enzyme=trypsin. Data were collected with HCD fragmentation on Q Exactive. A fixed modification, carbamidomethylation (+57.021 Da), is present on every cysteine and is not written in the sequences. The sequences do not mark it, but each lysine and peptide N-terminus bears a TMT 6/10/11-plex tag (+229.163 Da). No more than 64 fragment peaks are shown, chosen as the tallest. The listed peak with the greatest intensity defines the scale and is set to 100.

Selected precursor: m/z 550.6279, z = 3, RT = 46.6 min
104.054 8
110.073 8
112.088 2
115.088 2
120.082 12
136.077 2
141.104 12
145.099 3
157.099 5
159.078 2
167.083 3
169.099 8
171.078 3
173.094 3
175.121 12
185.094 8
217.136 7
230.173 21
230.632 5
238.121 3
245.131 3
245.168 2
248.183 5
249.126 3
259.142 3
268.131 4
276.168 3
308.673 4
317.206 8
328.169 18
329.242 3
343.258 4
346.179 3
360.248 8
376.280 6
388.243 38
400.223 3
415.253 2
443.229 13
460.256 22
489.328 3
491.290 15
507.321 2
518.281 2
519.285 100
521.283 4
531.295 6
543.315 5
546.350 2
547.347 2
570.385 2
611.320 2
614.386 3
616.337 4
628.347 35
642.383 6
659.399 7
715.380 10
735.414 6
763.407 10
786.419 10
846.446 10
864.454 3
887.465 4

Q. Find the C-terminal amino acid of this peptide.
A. Arginine, symbol R.

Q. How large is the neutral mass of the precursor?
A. With 1.00728 as the proton mass, (m/z − 1.00728) × 3 = 1648.862 Da.

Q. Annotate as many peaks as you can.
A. y1 +R 175.121 | y2 +T 276.168 | y4 +PS 460.256 | y4++ 230.632 | y5 +A 531.295 | y6 +P 628.347 | y7 +S 715.380 | y8 +A 786.419 | y9 +T 887.465 | b1 +S 317.206 | b2 +A 388.243 | b3 +M 519.285 | b4 +P 616.337 | b5 +F 763.407 | b6 +T 864.454 | y2-NH3 259.142 | y3-NH3 346.179 | y4-NH3 443.229 | y6-NH3 611.320 | b6-H2O 846.446 | a2 360.248 | a3 491.290 | a5 735.414 | internal PA-CO 141.104 | internal TA-CO 145.099 | internal SP-CO 157.099 | internal AS 159.078 | internal SP-H2O 167.083 | internal PA 169.099 | internal TA 173.094 | internal SP 185.094 | internal PF-CO 217.136 | internal PF 245.131 | internal FT 249.126 | imm(M) 104.054 | imm(R-NH3) 112.088 | imm(F) 120.082 | cleaved tag 230.173

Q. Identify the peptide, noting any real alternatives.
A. SAMPFTASPAPSTR (99%)